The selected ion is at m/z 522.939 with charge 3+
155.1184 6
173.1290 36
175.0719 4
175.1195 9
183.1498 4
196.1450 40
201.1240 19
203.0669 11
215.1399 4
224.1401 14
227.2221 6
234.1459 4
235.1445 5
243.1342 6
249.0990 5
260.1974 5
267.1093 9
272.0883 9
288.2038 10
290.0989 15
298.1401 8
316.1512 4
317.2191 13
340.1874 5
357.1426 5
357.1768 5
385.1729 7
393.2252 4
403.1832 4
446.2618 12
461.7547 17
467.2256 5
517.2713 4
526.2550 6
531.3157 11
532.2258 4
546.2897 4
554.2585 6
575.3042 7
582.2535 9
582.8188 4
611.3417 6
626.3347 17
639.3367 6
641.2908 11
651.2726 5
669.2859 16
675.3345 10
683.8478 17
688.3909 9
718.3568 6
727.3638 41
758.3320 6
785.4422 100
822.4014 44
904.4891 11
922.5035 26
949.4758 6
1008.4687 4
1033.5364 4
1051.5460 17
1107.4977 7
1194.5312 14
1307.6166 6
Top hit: LSDSLEHPLEEGIK
Confidence: high
Monoisotopic mass: 1565.7937 Da; Share of listed intensity explained: 65%; Bonds covered: 12 of 13; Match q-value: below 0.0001; Source protein: Si:ch211-167b20.8 (ppp1r3f, A0A0R4IXC4)
Annotation: a2 (173.1290), internal-SD-CO (175.0719), b2 (201.1240), internal-SD (203.0669), internal-LE-CO (215.1399), internal-LE (243.1342), internal-EH-H2O (249.0990), y2 (260.1974), internal-EH (267.1093), internal-SDS-H2O (272.0883), internal-SDS (290.0989), b3-H2O (298.1401), b3 (316.1512), y3 (317.2191), internal-PLE (340.1874), b4-H2O (385.1729), y7^2 (393.2252), b4 (403.1832), y4 (446.2618), y8^2 (461.7547), internal-SLEH (467.2256), internal-PLEEG (526.2550), y5 (575.3042), y10^2 (582.8188), y11^2 (626.3347), internal-PLEEGI (639.3367), y12-NH3^2 (675.3345), y12^2 (683.8478), y6 (688.3909), y13-H2O^2 (718.3568), y13^2 (727.3638), y7 (785.4422), y8-H2O (904.4891), y8 (922.5035), y9-H2O (1033.5364), y9 (1051.5460), b12 (1307.6166)

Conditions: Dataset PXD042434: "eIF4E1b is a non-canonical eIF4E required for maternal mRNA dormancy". Sample origin: Danio rerio. Digestion protease: trypsin. Fragmentation used: HCD.